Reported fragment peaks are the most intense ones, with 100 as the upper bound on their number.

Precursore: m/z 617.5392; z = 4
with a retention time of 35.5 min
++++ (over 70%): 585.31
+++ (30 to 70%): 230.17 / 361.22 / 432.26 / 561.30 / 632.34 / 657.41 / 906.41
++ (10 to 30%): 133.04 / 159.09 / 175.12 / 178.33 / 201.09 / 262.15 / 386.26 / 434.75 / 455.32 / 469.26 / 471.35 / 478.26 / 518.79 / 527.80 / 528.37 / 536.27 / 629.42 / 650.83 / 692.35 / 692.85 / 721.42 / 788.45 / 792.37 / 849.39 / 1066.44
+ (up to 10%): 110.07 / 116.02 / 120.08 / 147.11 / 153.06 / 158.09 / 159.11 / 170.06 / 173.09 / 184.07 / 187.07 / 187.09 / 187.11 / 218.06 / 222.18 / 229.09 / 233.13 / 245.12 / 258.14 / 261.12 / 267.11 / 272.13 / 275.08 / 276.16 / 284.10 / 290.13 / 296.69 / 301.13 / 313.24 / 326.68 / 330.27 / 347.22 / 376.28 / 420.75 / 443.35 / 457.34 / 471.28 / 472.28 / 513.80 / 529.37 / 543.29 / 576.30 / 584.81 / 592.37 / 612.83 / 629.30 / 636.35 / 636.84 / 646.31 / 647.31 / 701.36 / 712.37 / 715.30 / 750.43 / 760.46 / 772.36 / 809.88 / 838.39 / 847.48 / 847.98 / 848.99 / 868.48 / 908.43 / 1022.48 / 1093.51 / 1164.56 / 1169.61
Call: PK[TMT6plex]HEFSVDMTC[Carbamidomethyl]GGC[Carbamidomethyl]AEAVSR - high, 99%
Modified residues: a TMT 6/10/11-plex tag on K2, carbamidomethylation on C11 and carbamidomethylation on C14; Calculated monoisotopic mass: 2466.1293 Da; Precursor error: -0.6 ppm; Share of listed intensity explained: 66%; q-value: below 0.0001; Source protein: Copper transport protein ATOX1 (ATOX1, O00244); Observed mass: 2466.128 Da
Labelled peaks: imm H = 110.07 | imm F = 120.08 | imm C(cam) = 133.04 | y1-NH3 = 158.09 | internal SV-CO = 159.11 | internal AE-CO = 173.09 | y1 = 175.12 | internal SV = 187.11 | internal AE = 201.09 | internal C[Carbamidomethyl]G = 218.06 | intact tag = 230.17 | y2-NH3 = 245.12 | internal AVS = 258.14 | y2 = 262.15 | internal HE = 267.11 | internal AEA = 272.13 | internal C[Carbamidomethyl]GG = 275.08 | b3++ = 296.69 | y3 = 361.22 | y4 = 432.26 | b5++ = 434.75 | b2 = 455.32 | b6-H2O++ = 469.26 | b6++ = 478.26 | b7-H2O++ = 518.79 | b7++ = 527.80 | y5-H2O = 543.29 | y5 = 561.30 | b8-H2O++ = 576.30 | b8++ = 585.31 | b3 = 592.37 | y6 = 632.34 | b9++ = 650.83 | b10-H2O++ = 692.35 | b10-H2O++ 13C = 692.85 | b10++ = 701.36 | b4 = 721.42 | b11-H2O++ = 772.36 | y7 = 792.37 | b12++ = 809.88 | b13++ = 838.39 | y8 = 849.39 | b5 = 868.48 | y9 = 906.41 | y10 = 1066.44 | b8 = 1169.61

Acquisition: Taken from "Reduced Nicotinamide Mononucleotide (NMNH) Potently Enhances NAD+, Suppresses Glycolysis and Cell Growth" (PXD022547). Sample origin: Homo sapiens. Experimental condition: material: cultured cells. Cleavage enzyme: trypsin. Run on Orbitrap Fusion Lumos, fragmented with HCD.